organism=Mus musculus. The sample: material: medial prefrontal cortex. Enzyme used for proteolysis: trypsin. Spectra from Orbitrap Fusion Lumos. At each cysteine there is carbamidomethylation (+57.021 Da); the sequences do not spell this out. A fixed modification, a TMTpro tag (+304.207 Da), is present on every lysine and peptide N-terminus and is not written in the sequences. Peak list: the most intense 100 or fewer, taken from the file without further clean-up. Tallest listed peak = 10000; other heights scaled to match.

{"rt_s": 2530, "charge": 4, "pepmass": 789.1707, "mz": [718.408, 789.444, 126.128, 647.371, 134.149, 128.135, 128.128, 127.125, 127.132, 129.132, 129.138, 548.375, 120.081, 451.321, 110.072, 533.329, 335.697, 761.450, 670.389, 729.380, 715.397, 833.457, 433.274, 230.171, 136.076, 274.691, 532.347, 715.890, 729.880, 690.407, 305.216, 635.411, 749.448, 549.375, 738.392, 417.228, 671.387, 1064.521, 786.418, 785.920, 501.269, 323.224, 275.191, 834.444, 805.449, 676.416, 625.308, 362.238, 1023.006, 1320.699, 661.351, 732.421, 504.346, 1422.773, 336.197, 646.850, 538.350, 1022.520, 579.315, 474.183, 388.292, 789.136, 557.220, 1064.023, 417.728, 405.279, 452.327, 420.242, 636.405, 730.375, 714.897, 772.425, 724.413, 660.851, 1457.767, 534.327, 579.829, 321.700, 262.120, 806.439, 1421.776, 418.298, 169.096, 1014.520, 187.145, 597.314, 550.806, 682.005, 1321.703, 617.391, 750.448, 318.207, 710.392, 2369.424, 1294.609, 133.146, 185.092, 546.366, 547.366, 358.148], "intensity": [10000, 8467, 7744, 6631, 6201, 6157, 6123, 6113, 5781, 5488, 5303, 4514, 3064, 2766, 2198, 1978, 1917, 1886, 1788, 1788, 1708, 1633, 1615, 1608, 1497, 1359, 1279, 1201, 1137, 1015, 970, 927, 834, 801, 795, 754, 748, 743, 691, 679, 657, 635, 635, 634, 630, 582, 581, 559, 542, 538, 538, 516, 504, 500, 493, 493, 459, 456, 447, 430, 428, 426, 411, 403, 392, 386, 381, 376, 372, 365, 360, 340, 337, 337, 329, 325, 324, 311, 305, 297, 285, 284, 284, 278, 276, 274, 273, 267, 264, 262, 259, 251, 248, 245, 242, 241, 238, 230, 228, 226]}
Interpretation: LDHYPAVGYHLPSSSDTLFNSPK
Confidence: near certain, 99%
Modified residues: only the fixed ones
Molecular formula: C132[13C]14H219N31[15N]4O42
Monoisotopic mass: 3152.6428 Da
Bonds covered: 16 of 22
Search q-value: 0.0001
Protein match: Contactin-associated protein-like 2 (Cntnap2, Q9CPW0)
Position in protein: 1129-1151
Taxon: Mus musculus
Observed mass: 3152.654 Da
Peak annotations: 451.32 y1, 548.38 y2, 274.69 y2^2, 635.41 y3, 318.21 y3^2, 749.45 y4, 418.30 b1, 533.33 b2, 670.39 b3, 335.70 b3^2, 833.46 b4, 417.23 b4^2, 501.27 b6^2, 550.81 b7^2, 579.32 b8^2, 1320.70 b9, 660.85 b9^2, 1457.77 b10, 729.38 b10^2, 785.92 b11^2, 834.44 b12^2, 1022.52 b16^2, 682.01 b16^3, 617.39 y3-H2O, 732.42 y4-NH3, 1064.02 b17-H2O^2, 169.10 internal PA, 185.09 internal PS, 262.12 internal FN, 474.18 internal PSSSD, 625.31 internal PAVGYH, 110.07 imm. H, 120.08 imm. F, 136.08 imm. Y, 305.22 intact tag, 126.13 reporter ion, 127.13 reporter ion, 127.13 reporter ion, 128.13 reporter ion, 128.14 reporter ion, 129.13 reporter ion, 129.14 reporter ion, 133.15 reporter ion, 134.15 reporter ion, 275.19 y2^2 13C, 336.20 b3^2 13C, 417.73 b4^2 13C, 452.33 y1 13C, 534.33 b2 13C, 549.38 y2 13C, 661.35 b9^2 13C, 671.39 b3 13C, 729.88 b10^2 13C, 730.38 b10^2 13C2, 750.45 y4 13C, 786.42 b11^2 13C, 1064.52 b17-H2O^2 13C, 1321.70 b9 13C